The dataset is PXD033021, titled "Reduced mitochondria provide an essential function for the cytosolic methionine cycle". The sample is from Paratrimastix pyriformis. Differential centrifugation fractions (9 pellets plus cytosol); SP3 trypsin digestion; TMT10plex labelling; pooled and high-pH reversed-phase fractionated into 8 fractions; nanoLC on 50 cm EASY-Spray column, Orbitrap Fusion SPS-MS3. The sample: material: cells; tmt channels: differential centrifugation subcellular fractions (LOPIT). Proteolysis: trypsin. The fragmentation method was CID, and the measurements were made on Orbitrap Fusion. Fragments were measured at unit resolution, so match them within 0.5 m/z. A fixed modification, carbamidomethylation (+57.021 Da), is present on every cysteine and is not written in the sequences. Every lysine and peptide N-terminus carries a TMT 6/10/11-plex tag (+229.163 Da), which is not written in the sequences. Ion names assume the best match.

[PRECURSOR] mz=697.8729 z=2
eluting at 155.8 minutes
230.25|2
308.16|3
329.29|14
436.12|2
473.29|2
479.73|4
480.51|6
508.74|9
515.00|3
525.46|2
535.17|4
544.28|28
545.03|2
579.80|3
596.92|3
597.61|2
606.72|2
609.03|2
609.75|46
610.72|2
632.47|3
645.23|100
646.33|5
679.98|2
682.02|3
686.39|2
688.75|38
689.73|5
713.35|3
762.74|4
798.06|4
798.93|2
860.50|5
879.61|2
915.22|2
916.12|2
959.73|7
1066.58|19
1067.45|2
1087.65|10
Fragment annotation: {"308.16": "y3", "329.29": "b1", "436.12": "y5", "525.46": "b3", "535.17": "y6", "688.75": "p-H2O++", "713.35": "b5", "860.50": "b6", "959.73": "b7", "1066.58": "y11", "1067.45": "y11 13C", "1087.65": "b9"}
Ranked matches: {"VPVGMFVGAMAS": "very high, 99%"}
Modified residues: only the fixed ones
Elemental formula: C60[13C]4H104N13[15N]O16S2
Share of listed intensity explained: 30%
Backbone bonds with an ion: 6 of 11
Taxon: Paratrimastix pyriformis
Neutral mass: 1393.731 Da
Order not fixed by the main ion series: P2-V3, G4-M5, G8-A9, M10-S12